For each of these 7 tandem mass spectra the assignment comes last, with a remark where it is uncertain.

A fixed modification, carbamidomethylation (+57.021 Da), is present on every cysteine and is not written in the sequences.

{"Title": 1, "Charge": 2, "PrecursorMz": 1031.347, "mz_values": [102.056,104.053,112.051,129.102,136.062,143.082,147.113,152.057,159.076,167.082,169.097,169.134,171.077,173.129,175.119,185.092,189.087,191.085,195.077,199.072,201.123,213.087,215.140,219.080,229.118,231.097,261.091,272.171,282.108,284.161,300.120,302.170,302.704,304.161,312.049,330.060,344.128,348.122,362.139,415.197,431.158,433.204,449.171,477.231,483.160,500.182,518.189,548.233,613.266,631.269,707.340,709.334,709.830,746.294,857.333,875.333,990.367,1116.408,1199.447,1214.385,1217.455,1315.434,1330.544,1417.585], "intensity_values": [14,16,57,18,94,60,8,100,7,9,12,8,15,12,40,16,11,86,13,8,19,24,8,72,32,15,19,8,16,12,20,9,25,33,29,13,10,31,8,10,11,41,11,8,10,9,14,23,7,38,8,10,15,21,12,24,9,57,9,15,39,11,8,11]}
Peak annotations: 175.12: y1, 304.16: y2, 433.20: y3, 548.23: y4, 219.08: b2, 348.12: b3, 449.17: b4, 415.20: y3-H2O, 746.29: y6-H3PO4, 875.33: y7-H3PO4, 990.37: y8-H3PO4, 1214.39: y10-H3PO4, 431.16: b4-H2O, 518.19: b5-H2O, 1315.43: b12-H2O, 191.09: a2, 284.16: int. TSL-H2O, 302.17: int. TSL, 344.13: int. MET-H2O, 362.14: int. MET, 102.06: imm. E, 104.05: imm. M
Potential peptides:
#1 SMETSLTGS(ph)DEDT(ph)DEER (confidence 0.80)
#2 SMETSLT(ph)GSDEDT(ph)DEER (confidence 0.20)
The peaks do not settle the modification site.

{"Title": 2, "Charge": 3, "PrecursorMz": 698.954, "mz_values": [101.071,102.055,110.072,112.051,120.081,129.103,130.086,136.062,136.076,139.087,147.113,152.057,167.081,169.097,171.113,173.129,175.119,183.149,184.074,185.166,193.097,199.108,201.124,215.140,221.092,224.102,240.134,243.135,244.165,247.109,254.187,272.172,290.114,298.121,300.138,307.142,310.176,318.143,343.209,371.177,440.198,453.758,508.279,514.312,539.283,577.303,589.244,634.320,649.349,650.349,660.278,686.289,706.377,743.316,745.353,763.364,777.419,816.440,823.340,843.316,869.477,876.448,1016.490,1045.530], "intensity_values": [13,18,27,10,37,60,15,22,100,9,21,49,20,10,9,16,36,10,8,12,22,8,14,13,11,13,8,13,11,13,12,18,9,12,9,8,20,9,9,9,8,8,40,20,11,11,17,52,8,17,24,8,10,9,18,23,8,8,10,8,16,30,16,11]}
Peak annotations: 147.11: y1, 310.18: y2, 508.28: y4, 221.09: b2, 129.10: y1-H2O, 130.09: y1-NH3, 577.30: y5-H3PO4, 634.32: y6-H3PO4, 763.36: y7-H3PO4, 843.32: y7-H2O, 876.45: y8-H3PO4, 290.11: b3-H3PO4, 589.24: b6-H3PO4, 660.28: b7-H3PO4, 823.34: b8-H3PO4, 193.10: a2, 300.14: int. PMA, 371.18: int. PMAA, 102.06: imm. E, 136.08: imm. Y
Potential peptides:
#1 GYS(ph)PMAAYTVIEGS(ph)PTYK (confidence 0.90)
#2 GYSPMAAYT(ph)VIEGS(ph)PTYK (confidence 0.05)
The peaks do not settle the modification site.
Modifications: phosphorylation on S3 and phosphorylation on S14
Calculated mass: 2093.8458 Da
Explained intensity: 45%

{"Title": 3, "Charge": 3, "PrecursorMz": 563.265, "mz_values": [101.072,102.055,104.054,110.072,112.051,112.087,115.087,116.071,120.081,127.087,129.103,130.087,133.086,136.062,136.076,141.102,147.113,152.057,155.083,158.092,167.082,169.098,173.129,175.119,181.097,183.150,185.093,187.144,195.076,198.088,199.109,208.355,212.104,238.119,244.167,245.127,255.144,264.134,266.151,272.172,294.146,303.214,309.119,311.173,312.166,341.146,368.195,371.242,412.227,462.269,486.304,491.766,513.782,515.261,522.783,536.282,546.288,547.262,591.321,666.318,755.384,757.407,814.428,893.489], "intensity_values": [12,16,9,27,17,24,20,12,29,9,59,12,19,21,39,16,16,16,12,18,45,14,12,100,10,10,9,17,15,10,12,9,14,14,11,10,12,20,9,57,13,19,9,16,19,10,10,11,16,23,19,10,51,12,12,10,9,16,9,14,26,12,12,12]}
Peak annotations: 175.12: y1, 666.32: y5, 158.09: y1-NH3, 312.17: b3-NH3, 412.23: b4-H3PO4, 255.14: b5-H3PO4^2, 101.07: imm. Q, 102.06: imm. E, 112.09: imm. R-NH3, 136.08: imm. Y
Potential peptides:
#1 RTAT(ph)PDTAKQEAYR (confidence 0.60)
#2 RTATPDT(ph)AKQEAYR (confidence 0.10)
#3 RT(ph)ATPDTAKQEAYR (confidence 0.05)
The peaks do not settle the modification site.

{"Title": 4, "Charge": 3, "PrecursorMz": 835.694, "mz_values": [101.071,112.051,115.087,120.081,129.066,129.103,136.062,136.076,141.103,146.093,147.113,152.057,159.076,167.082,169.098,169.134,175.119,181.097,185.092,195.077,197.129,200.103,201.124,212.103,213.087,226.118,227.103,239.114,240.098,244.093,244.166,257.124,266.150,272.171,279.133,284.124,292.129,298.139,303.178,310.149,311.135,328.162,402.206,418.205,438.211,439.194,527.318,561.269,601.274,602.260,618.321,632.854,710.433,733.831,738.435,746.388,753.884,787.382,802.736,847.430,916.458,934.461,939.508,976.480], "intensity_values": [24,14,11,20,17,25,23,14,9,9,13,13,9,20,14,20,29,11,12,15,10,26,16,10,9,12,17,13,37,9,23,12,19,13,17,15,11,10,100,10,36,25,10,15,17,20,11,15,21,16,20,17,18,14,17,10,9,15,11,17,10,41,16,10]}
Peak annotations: 175.12: y1, 303.18: y2, 418.21: y3, 266.15: y4^2, 618.32: y5, 847.43: y7, 934.46: y8, 257.12: b2, 328.16: b3, 916.46: y8-H2O, 239.11: b2-H2O, 240.10: b2-NH3, 310.15: b3-H2O, 311.14: b3-NH3, 438.21: b4-H2O, 439.19: b4-NH3, 601.27: b5-H2O, 602.26: b5-NH3, 101.07: a1, 169.13: int. PV-CO, 185.09: int. PD-CO, 197.13: int. PV, 200.10: int. QA, 201.12: int. SI, 213.09: int. PD, 244.09: int. DQ, 292.13: int. QY, 136.08: imm. Y
Potential peptides:
#1 QQAQYPS(ph)PDIS(ph)PVSTQSIDQR (confidence 0.98)
Modifications: phosphorylation on S7 and phosphorylation on S11
Calculated mass: 2504.0622 Da
Explained intensity: 54%

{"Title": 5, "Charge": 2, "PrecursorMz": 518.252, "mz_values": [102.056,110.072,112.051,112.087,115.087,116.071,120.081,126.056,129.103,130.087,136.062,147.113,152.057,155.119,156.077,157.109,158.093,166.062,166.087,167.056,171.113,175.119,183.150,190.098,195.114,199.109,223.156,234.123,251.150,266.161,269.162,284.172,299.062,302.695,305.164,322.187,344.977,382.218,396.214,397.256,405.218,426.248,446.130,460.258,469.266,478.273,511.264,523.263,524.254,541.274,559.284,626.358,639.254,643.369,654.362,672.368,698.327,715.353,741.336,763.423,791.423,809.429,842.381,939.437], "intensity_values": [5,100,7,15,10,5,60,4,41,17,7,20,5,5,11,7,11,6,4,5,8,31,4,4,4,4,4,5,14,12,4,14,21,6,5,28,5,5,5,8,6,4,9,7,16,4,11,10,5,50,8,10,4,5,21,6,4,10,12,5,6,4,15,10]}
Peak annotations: 147.11: y1, 284.17: y2, 397.26: y3, 639.25: b5, 129.10: y1-H2O, 130.09: y1-NH3, 266.16: y2-H2O, 426.25: b4-H3PO4, 541.27: b5-H3PO4, 654.36: b6-H3PO4, 791.42: b7-H3PO4, 396.21: b7-H3PO4^2, 469.27: precursor-H3PO4^2, 110.07: imm. H, 112.09: imm. R-NH3
Potential peptides:
#1 RISS(ph)DIHK (confidence 0.60)
#2 RIS(ph)SDIHK (confidence 0.40)
The peaks do not settle the modification site.

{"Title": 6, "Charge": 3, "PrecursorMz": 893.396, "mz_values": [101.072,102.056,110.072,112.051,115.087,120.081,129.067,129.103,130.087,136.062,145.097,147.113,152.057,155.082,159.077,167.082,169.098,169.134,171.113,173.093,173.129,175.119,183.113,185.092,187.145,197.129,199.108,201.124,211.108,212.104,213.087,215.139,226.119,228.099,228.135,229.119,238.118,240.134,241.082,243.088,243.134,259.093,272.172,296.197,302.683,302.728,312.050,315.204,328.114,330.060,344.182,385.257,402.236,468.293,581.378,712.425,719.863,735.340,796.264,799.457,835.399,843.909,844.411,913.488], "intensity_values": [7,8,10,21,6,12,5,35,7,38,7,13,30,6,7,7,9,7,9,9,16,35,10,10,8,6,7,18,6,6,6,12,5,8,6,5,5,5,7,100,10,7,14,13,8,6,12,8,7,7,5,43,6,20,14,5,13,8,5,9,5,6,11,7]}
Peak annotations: 175.12: y1, 385.26: y3, 201.12: b2, 468.29: y4-H3PO4, 581.38: y5-H3PO4, 712.43: y6-H3PO4, 799.46: y7-H3PO4, 913.49: y8-H3PO4, 183.11: b2-H2O, 296.20: b3-H2O, 173.13: a2, 344.18: int. TIE, 102.06: imm. E
Potential peptides:
#1 VTIEESASSAVNGGS(ph)PTNSMLT(ph)PIR (confidence 0.65)
#2 VTIEESASSAVNGGSPT(ph)NSMLT(ph)PIR (confidence 0.10)
#3 VTIEES(ph)ASSAVNGGSPTNSMLT(ph)PIR (confidence 0.05)
The peaks do not settle the modification site.

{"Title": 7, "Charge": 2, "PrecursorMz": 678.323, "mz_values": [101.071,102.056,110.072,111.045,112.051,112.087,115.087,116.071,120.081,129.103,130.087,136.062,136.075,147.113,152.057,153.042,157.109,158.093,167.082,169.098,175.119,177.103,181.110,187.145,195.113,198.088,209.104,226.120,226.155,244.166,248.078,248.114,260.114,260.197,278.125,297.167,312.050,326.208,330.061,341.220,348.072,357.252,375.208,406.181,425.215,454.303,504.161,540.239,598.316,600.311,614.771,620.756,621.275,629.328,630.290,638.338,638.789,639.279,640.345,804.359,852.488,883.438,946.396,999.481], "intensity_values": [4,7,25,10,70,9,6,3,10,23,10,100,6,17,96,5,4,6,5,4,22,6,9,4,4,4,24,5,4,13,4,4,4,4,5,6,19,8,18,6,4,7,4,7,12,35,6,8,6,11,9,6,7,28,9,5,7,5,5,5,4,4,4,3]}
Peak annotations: 147.11: y1, 260.20: y2, 357.25: y3, 454.30: y4, 852.49: y8, 209.10: b2, 504.16: b5, 129.10: y1-H2O, 130.09: y1-NH3, 278.13: b3-H3PO4, 406.18: b5-H3PO4, 804.36: b9-H3PO4, 181.11: a2, 629.33: precursor-H3PO4^2, 226.12: int. GAP, 102.06: imm. E, 110.07: imm. H
Potential peptides:
#1 HAS(ph)GAPATEPPLK (confidence 0.99)
Modifications: phosphorylation on S3
Calculated mass: 1354.6282 Da
Explained intensity: 28%

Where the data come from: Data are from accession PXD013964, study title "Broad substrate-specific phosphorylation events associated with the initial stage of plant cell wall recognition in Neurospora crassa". The specimen is from Neurospora crassa. The peptides result from digestion with trypsin. MS instrument: Q Exactive.